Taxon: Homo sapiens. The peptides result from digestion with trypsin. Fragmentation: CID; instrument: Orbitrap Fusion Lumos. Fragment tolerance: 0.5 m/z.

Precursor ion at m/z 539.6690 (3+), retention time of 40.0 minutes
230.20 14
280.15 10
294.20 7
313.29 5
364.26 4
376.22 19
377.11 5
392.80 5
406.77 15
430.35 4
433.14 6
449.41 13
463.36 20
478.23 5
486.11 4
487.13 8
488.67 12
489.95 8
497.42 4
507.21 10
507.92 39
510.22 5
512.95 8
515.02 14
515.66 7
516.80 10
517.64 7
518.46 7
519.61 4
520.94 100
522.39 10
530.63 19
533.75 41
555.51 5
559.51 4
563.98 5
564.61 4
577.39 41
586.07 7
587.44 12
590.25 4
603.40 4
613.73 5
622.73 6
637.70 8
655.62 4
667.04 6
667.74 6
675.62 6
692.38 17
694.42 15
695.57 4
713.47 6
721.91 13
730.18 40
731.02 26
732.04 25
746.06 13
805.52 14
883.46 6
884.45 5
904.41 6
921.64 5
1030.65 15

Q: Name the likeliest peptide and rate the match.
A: (tmt)-K(tmt)PQIDSNK(tmt)
Reliability: 0.99

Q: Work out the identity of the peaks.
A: [(520.94, "b(5) 2+"), (577.39, "y(3)"), (533.75, "parent-H2O 3+"), (463.36, "b(4) 2+"), (376.22, "y(1)"), (692.38, "y(4)"), (406.77, "b(3) 2+"), (1030.65, "y(7)"), (805.52, "y(5)"), (587.44, "b(1)"), (294.20, "b(1) 2+"), (377.11, "y(1) M+1"), (559.51, "a(1)"), (564.61, "b(6) 2+")]